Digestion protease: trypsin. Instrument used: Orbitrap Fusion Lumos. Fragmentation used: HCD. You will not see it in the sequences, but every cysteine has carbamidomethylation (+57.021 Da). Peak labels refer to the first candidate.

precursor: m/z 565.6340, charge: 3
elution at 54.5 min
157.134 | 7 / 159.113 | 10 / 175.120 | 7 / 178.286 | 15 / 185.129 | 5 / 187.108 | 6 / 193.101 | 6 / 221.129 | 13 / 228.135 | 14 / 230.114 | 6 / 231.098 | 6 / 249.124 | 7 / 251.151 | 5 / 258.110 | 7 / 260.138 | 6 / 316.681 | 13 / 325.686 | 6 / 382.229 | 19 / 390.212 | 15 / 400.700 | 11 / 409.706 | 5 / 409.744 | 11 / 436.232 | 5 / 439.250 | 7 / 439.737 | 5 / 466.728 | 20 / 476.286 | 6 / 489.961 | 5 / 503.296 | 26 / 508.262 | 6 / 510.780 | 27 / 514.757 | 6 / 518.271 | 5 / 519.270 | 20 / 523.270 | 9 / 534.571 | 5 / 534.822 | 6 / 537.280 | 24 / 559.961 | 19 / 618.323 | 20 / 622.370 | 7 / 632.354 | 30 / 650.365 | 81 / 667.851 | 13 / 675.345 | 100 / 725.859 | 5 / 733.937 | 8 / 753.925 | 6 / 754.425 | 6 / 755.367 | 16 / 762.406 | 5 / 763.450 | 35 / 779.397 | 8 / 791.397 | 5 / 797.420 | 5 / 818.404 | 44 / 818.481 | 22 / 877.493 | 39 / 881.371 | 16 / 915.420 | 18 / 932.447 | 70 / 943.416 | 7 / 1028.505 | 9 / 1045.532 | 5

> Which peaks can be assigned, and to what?
| m/z | ion |
|---|---|
| 175.120 | y1 |
| 390.212 | y3 |
| 503.296 | y4 |
| 618.323 | y5 |
| 675.345 | y6 |
| 818.404 | y7 |
| 409.706 | y7++ |
| 932.447 | y8 |
| 466.728 | y8++ |
| 1045.532 | y9 |
| 523.270 | y9++ |
| 251.151 | b2 |
| 436.232 | b4 |
| 537.280 | b5 |
| 650.365 | b6 |
| 325.686 | b6++ |
| 763.450 | b7 |
| 382.229 | b7++ |
| 877.493 | b8 |
| 439.250 | b8++ |
| 510.780 | b9++ |
| 400.700 | y7-H2O++ |
| 915.420 | y8-NH3 |
| 1028.505 | y9-NH3 |
| 514.757 | y9-NH3++ |
| 519.270 | b5-H2O |
| 260.138 | b5-H2O++ |
| 632.354 | b6-H2O |
| 316.681 | b6-H2O++ |
| 622.370 | a6 |
| 559.961 | precursor-NH3+++ |
| 228.135 | int. LN |
| 230.114 | int. NE(me)-CO |
| 258.110 | int. NE(me) |

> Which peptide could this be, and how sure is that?
HLNATIINE(me)GDINTR
Chance of being right: 90%

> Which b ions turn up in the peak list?
b2, b4, b5, b6, b7, b8 and b9.

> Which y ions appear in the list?
y1, y3, y4, y5, y6, y7, y8 and y9.

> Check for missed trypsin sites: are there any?
None.